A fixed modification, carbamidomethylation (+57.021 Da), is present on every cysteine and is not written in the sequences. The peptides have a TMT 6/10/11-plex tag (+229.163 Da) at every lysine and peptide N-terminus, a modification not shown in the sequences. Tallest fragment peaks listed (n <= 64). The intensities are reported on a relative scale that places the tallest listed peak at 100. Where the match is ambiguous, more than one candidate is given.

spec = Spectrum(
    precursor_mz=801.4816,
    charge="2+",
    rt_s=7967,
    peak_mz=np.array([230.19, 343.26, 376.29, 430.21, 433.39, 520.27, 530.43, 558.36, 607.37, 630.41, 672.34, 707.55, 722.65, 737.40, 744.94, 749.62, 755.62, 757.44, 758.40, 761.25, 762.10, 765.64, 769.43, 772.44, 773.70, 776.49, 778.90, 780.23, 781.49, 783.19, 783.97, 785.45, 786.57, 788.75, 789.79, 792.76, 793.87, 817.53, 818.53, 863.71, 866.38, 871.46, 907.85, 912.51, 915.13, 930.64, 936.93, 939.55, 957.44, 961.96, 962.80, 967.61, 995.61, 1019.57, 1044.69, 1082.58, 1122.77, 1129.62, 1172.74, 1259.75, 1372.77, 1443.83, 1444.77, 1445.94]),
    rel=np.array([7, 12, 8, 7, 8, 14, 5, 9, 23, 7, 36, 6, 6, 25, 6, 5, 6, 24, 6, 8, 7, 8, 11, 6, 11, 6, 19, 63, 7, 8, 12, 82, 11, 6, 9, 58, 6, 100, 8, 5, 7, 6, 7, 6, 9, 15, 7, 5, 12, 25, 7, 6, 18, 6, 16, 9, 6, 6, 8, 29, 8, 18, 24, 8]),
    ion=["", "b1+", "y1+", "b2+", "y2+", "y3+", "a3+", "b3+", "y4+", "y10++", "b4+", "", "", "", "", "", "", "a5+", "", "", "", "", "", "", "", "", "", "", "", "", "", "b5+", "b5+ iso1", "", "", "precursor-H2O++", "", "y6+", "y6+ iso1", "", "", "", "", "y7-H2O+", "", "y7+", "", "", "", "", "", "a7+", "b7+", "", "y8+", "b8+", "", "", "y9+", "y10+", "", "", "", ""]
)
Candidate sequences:
1. LSQNLPISSGK	0.99
Chemical formula: C65[13C]8H126N16[15N]2O21
Theoretical neutral mass: 1600.9554 Da
Precursor mass error: -4.2 ppm
Backbone bonds with an ion: 9 of 10
Taxon: Rattus norvegicus
Observed mass: 1600.949 Da
Cleavage: one end was not made by the enzyme
Residues whose order the peaks leave open: P6-I7

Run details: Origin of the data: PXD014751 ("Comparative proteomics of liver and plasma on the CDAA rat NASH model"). The sample analysed here came from Rattus norvegicus. Sample details: strain: Han Wistar (RjHan:WI); time: 12 weeks on diet; diet: CDAA and CSAA animals mixed in one TMT plex. Digestion enzyme: trypsin. Note that the data were acquired on Orbitrap Fusion Lumos with CID fragmentation. Fragment tolerance: 0.5 m/z.